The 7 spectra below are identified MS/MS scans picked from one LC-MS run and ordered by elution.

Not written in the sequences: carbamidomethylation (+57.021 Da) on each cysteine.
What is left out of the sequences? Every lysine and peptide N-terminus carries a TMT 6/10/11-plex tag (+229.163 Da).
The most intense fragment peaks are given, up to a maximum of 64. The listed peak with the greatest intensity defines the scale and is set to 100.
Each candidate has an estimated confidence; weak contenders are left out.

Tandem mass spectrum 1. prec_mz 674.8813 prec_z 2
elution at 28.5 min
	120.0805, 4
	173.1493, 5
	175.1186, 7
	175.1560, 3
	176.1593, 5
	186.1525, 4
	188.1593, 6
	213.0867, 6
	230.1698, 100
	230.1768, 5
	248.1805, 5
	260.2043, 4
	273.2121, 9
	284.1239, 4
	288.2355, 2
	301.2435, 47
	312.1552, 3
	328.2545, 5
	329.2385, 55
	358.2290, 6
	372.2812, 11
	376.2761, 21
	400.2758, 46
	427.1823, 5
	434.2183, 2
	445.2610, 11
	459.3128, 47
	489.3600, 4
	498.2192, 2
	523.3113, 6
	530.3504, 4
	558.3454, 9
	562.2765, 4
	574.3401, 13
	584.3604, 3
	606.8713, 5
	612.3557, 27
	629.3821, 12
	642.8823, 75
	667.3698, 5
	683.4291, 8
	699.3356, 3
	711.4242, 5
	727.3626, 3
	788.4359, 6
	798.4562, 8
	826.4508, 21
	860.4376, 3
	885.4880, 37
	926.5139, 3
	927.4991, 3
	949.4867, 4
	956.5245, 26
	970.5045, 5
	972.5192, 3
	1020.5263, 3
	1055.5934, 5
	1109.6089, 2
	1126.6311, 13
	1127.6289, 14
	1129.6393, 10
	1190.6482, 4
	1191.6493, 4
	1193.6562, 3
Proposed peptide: VAPDVDM[+15.9949]K
Match probability: 99%
Modified residues: oxidation on M7
Chemical formula: C53[13C]8H103N11[15N]2O18S
Calculated mass: 1347.7474 Da
Intensity explained: 73%
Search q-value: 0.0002
Order not fixed by the main ion series: P3-D4
Peaks accounted for: y1 +K = 376.28 | y2 +M[+15.9949] = 523.31 | y6 = 949.49 | y7 +A = 1020.53 | b1 +V = 329.24 | b2 +A = 400.28 | b4 +PD = 612.36 | b5 +V = 711.42 | b6 +D = 826.45 | y2-CH4SO = 459.31 | y3-CH4SO = 574.34 | y5-CH4SO = 788.44 | y6-CH4SO = 885.49 | y7-CH4SO = 956.52 | a1 = 301.24 | a2 = 372.28 | a4 = 584.36 | a5 = 683.43 | a6 = 798.46 | prec-CH4SO++ = 642.88 | int APD = 284.12 | int PDV = 312.16 | int PDVD = 427.18 | tag ion = 230.17

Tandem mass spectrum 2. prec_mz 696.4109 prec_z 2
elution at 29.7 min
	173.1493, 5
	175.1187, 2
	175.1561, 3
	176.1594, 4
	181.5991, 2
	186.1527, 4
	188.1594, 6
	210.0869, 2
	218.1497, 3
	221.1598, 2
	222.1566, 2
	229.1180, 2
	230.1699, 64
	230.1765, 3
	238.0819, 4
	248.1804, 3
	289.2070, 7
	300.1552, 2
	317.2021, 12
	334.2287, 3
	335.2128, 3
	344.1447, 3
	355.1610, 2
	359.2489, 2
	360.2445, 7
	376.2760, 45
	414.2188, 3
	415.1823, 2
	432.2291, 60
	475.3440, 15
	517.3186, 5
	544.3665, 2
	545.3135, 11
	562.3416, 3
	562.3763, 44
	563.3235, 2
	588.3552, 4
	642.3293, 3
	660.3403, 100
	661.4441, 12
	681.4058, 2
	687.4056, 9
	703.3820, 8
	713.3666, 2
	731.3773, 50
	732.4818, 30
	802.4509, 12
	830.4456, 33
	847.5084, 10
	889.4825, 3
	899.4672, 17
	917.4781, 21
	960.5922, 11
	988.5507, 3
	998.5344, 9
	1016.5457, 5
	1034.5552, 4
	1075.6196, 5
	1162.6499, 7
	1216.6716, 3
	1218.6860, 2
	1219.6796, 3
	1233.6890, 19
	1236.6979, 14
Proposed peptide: SDLDAVSVK
Match probability: 99%
Modified residues: only the fixed ones
Chemical formula: C55[13C]8H108N12[15N]2O20
Calculated mass: 1390.8073 Da
Intensity explained: 84%
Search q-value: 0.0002
Source protein: Microtubule-actin cross-linking factor 1 (Macf1, D3ZHV2)
Order not fixed by the main ion series: none
Peaks accounted for: y1 +K = 376.28 | y2 +V = 475.34 | y3 +S = 562.38 | y4 +V = 661.44 | y5 +A = 732.48 | y6 +D = 847.51 | y7 +L = 960.59 | y8 +D = 1075.62 | b1 +S = 317.20 | b2 +D = 432.23 | b3 +L = 545.31 | b4 +D = 660.34 | b5 +A = 731.38 | b6 +V = 830.45 | b7 +S = 917.48 | b8 +V = 1016.55 | y1-NH3 = 359.25 | y3-H2O = 544.37 | b2-H2O = 414.22 | b4-H2O = 642.33 | b5-H2O = 713.37 | b7-H2O = 899.47 | b8-H2O = 998.53 | a1 = 289.21 | a3 = 517.32 | a5 = 703.38 | a6 = 802.45 | a7 = 889.48 | a8 = 988.55 | prec-H2O++ = 687.41 | int DL = 229.12 | int LDA = 300.16 | int DLD = 344.14 | int DLDA = 415.18 | tag ion = 230.17

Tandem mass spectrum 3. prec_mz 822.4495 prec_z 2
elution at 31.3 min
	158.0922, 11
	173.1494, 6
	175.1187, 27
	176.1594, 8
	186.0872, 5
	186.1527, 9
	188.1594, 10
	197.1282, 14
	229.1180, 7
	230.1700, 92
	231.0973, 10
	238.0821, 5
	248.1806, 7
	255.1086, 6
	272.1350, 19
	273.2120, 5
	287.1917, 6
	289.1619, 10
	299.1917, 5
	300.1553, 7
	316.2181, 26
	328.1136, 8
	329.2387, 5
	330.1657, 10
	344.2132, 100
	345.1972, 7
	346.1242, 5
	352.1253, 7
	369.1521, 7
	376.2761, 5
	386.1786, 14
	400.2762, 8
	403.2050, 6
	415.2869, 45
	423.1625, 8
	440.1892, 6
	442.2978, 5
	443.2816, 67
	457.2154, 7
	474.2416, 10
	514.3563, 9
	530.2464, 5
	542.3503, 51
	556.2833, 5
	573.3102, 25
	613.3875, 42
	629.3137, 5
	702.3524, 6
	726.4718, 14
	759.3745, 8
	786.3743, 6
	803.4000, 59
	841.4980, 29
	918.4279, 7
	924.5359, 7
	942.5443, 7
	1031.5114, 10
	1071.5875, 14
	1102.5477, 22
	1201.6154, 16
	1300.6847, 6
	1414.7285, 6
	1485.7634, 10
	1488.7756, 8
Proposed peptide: NVVALDTEVANNR
Match probability: 99%
Modified residues: only the fixed ones
Chemical formula: C66[13C]4H119N20[15N]O24
Calculated mass: 1642.8841 Da
Intensity explained: 82%
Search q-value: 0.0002
Source protein: Low-density lipoprotein receptor (Ldlr, P35952)
Order not fixed by the main ion series: none
Peaks accounted for: y1 +R = 175.12 | y2 +N = 289.16 | y3 +N = 403.21 | y4 +A = 474.24 | y5 +V = 573.31 | y6 +E = 702.35 | y7 +T = 803.40 | y8 +D = 918.43 | y9 +L = 1031.51 | y10 +A = 1102.55 | y11 +V = 1201.62 | y12 +V = 1300.68 | b1 +N = 344.21 | b2 +V = 443.28 | b3 +V = 542.35 | b4 +A = 613.39 | b5 +L = 726.47 | b6 +D = 841.50 | b7 +T = 942.54 | b8 +E = 1071.59 | y1-NH3 = 158.09 | y2-NH3 = 272.14 | y3-NH3 = 386.18 | y4-NH3 = 457.22 | y5-NH3 = 556.28 | y7-NH3 = 786.37 | b7-H2O = 924.54 | a1 = 316.22 | a2 = 415.29 | a3 = 514.36 | int AN = 186.09 | int LD = 229.12 | int TE = 231.10 | int ALD = 300.16 | int DTE-H2O = 328.11 | int LDT = 330.17 | int DTE = 346.12 | tag ion = 230.17

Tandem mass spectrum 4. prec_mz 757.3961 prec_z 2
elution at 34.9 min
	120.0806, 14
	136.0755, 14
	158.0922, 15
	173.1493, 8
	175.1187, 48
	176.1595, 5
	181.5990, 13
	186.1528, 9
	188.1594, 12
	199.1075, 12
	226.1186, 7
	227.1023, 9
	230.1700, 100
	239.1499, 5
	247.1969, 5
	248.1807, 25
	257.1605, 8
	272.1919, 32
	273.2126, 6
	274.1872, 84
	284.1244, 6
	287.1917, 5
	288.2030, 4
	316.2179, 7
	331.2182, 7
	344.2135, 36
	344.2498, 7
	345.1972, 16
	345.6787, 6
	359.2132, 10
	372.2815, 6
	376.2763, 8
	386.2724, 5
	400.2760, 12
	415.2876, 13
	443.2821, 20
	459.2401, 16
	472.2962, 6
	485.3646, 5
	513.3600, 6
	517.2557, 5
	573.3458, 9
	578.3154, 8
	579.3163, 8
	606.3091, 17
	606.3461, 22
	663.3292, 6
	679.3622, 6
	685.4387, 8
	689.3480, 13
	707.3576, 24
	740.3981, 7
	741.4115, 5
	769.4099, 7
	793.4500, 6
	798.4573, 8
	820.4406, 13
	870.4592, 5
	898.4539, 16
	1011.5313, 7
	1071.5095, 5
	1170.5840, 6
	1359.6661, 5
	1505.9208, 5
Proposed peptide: NVYYELNDVR
Match probability: 99%
Modified residues: only the fixed ones
Chemical formula: C65[13C]4H105N16[15N]O21
Calculated mass: 1512.7775 Da
Intensity explained: 49%
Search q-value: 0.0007
Order not fixed by the main ion series: N7-D8
Peaks accounted for: y1 +R = 175.12 | y2 +V = 274.19 | y8 = 1071.51 | y9 +V = 1170.58 | b1 +N = 344.21 | b2 +V = 443.28 | b3 +Y = 606.35 | b4 +Y = 769.41 | b5 +E = 898.45 | b6 +L = 1011.53 | y1-NH3 = 158.09 | y2-NH3 = 257.16 | a1 = 316.22 | a2 = 415.29 | a4 = 741.41 | a5 = 870.46 | imm(Y) = 136.08 | tag ion = 230.17

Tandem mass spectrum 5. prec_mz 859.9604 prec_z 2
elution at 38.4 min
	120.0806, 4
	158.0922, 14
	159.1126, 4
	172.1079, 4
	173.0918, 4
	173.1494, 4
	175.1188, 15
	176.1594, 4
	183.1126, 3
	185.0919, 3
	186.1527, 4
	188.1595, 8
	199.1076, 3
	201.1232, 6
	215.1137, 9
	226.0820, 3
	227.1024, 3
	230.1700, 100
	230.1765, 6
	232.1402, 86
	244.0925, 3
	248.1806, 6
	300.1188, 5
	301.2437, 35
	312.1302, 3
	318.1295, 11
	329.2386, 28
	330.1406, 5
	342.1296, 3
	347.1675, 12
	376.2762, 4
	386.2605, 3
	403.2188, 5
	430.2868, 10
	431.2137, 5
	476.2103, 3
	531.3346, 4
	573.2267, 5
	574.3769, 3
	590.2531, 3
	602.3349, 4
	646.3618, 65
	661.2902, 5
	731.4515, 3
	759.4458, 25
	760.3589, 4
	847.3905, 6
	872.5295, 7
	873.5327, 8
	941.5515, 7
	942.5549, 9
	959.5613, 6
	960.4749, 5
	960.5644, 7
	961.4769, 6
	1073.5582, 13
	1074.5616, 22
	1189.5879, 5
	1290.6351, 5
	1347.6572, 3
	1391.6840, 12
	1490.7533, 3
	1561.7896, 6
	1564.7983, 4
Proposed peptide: VTTDIISVANEDGR
Match probability: 99%
Modified residues: only the fixed ones
Chemical formula: C69[13C]4H124N19[15N]O27
Calculated mass: 1717.9049 Da
Intensity explained: 76%
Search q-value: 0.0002
Source protein: Teneurin transmembrane protein 4 (Tenm4, A0ABK0LJN5)
Order not fixed by the main ion series: none
Peaks accounted for: y1 +R = 175.12 | y2 +G = 232.14 | y3 +D = 347.17 | y4 +E = 476.21 | y5 +N = 590.25 | y6 +A = 661.29 | y7 +V = 760.36 | y8 +S = 847.39 | y9 +I = 960.47 | y10 +I = 1073.56 | b1 +V = 329.24 | b2 +T = 430.29 | b3 +T = 531.33 | b4 +D = 646.36 | b5 +I = 759.45 | b6 +I = 872.53 | b7 +S = 959.56 | y1-NH3 = 158.09 | y2-NH3 = 215.11 | y3-NH3 = 330.14 | y5-NH3 = 573.23 | b7-H2O = 941.55 | a1 = 301.24 | a5 = 731.45 | int IS-H2O = 183.11 | int IS = 201.12 | int NE-H2O = 226.08 | int NE = 244.09 | int TTD-H2O = 300.12 | int TTD = 318.13 | int TTDI = 431.21 | tag ion = 230.17 | b6 isotope = 873.53

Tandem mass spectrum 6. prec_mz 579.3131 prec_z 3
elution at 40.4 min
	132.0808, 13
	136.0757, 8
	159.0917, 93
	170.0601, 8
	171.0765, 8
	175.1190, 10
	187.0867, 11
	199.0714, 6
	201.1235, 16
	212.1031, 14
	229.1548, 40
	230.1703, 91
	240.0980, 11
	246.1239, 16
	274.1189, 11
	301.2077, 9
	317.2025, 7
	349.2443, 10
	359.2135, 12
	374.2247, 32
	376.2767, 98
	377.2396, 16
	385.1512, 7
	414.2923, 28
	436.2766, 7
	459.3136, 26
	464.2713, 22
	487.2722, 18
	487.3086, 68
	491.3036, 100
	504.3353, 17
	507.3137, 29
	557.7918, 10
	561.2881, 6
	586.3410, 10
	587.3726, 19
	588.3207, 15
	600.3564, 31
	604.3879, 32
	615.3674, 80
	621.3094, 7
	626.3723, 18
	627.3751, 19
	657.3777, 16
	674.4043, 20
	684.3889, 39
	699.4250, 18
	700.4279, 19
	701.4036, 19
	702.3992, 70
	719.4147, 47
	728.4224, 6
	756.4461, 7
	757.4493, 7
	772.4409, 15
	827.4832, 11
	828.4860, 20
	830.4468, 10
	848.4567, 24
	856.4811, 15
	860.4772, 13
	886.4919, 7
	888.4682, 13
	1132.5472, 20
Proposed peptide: SGLQSWEDIDK
Match probability: 99%
Modified residues: only the fixed ones
Chemical formula: C71[13C]8H124N16[15N]2O25
Calculated mass: 1734.9194 Da
Intensity explained: 61%
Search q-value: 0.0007
Source protein: Tubulin-specific chaperone cofactor E-like protein (Tbcel, Q5PQJ7)
Order not fixed by the main ion series: none
Peaks accounted for: y1 +K = 376.28 | y2 +D = 491.30 | y3 +I = 604.39 | y4 +D = 719.41 | y5 +E = 848.46 | y7++ +SW = 561.29 | b1 +S = 317.20 | b2 +G = 374.22 | b3 +L = 487.31 | b4 +Q = 615.37 | b5 +S = 702.40 | b8 +WED = 1132.55 | y4-H2O = 701.40 | y5-H2O = 830.45 | b5-H2O = 684.39 | a3 = 459.31 | a4 = 587.37 | a5 = 674.40 | int SW-CO = 246.12 | int SW = 274.12 | imm(W) = 159.09 | tag ion = 230.17

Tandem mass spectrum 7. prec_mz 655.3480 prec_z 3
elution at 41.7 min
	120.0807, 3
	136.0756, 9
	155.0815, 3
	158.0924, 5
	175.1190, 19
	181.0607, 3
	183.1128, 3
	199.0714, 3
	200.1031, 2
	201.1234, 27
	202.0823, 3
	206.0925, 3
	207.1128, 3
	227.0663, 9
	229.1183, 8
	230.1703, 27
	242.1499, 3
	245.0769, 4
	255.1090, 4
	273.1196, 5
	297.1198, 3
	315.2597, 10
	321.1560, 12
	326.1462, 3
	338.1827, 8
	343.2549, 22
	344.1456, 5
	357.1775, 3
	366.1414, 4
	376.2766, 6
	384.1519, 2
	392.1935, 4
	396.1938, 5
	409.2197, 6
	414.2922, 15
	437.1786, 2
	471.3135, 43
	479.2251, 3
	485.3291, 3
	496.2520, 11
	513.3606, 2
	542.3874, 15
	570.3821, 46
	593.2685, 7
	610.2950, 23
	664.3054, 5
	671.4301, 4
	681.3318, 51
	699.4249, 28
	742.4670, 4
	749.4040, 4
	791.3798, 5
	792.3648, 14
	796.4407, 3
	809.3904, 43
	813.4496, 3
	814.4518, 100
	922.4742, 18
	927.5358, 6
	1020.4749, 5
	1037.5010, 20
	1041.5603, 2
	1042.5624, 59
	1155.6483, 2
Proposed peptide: IAGVEDIDIQANSAYR
Match probability: 99%
Modified residues: only the fixed ones
Chemical formula: C82[13C]4H139N22[15N]O29
Calculated mass: 1963.0214 Da
Intensity explained: 93%
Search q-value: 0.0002
Source protein: E3 ubiquitin-protein ligase MGRN1 (Mgrn1, Q5XIQ4)
Order not fixed by the main ion series: none
Peaks accounted for: y1 +R = 175.12 | y2 +Y = 338.18 | y3 +A = 409.22 | y4 +S = 496.25 | y5 +N = 610.30 | y6 +A = 681.33 | y7 +Q = 809.39 | y8 +I = 922.47 | y9 +D = 1037.50 | b1 +I = 343.25 | b2 +A = 414.29 | b3 +G = 471.31 | b4 +V = 570.38 | b5 +E = 699.42 | b6 +D = 814.45 | b7 +I = 927.54 | b8 +D = 1042.56 | b9 +I = 1155.65 | y1-NH3 = 158.09 | y2-NH3 = 321.16 | y3-NH3 = 392.19 | y4-NH3 = 479.23 | y5-NH3 = 593.27 | y6-NH3 = 664.31 | y7-H2O = 791.38 | y7-NH3 = 792.36 | y7-H2O++ = 396.19 | y9-NH3 = 1020.47 | b6-H2O = 796.44 | a1 = 315.26 | a4 = 542.39 | a5 = 671.43 | int QA = 200.10 | int VE-CO = 201.12 | int NS = 202.08 | int ED-H2O = 227.07 | int VE = 229.12 | int IQ = 242.15 | int ED = 245.08 | int ANS-H2O = 255.11 | int ANS = 273.12 | int VED = 344.15 | int DIQ = 357.18 | imm(Y) = 136.08 | tag ion = 230.17

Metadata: The sample was sourced from Rattus norvegicus. Sample conditions: material: whole brain. Protein digestion was performed with trypsin. For these measurements the instrument was Orbitrap Fusion and fragmentation was done by HCD.